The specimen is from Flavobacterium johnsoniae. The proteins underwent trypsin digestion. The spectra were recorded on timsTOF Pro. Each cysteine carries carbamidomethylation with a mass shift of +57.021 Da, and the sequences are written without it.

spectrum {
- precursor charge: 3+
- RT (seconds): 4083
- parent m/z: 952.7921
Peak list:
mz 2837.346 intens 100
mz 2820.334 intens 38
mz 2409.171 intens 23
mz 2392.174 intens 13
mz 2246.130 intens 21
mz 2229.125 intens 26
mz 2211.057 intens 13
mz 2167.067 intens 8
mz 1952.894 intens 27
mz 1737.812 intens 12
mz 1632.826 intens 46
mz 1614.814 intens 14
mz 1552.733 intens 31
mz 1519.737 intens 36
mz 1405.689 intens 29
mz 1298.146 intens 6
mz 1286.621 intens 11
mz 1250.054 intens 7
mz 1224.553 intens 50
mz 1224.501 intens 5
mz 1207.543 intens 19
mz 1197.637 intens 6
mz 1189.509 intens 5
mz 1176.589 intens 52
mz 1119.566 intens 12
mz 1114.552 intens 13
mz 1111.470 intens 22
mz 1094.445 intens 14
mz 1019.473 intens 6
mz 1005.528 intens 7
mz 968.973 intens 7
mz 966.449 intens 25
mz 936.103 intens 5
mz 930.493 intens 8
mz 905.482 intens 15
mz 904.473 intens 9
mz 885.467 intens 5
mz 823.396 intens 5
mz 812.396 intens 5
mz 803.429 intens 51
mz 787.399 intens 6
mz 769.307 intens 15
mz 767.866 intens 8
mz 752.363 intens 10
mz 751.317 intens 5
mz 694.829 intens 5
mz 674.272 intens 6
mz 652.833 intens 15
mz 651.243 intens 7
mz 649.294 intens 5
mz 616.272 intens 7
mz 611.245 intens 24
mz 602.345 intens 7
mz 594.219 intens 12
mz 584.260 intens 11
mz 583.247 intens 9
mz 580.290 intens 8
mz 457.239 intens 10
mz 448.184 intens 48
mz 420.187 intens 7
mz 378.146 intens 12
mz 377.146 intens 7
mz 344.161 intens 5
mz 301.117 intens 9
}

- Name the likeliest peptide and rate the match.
  #1 FDNAYGTNDLILNTQGNTTSNNEVLK, 0.99

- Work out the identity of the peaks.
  {"internal DNA": 301.12, "b3": 377.15, "a4": 420.19, "b4": 448.18, "internal LNTQ": 457.24, "y11-NH3 2+": 580.29, "b5-NH3": 594.22, "y5": 602.35, "b5": 611.25, "b6-NH3": 651.24, "y12 2+": 652.83, "y13-NH3 2+": 694.83, "b7": 769.31, "y7": 803.43, "y8": 904.47, "y9": 1005.53, "b10-NH3": 1094.45, "b10": 1111.47, "y21-H2O 2+": 1114.55, "y10": 1119.57, "y11": 1176.59, "b11-NH3": 1207.54, "b11": 1224.55, "y12-H2O": 1286.62, "y13": 1405.69, "y14": 1519.74, "b14": 1552.73, "y15-H2O": 1614.81, "y15": 1632.83, "b16": 1737.81, "b18": 1952.89, "y21-NH3": 2229.13, "y21": 2246.13, "y22-NH3": 2392.17, "y22": 2409.17}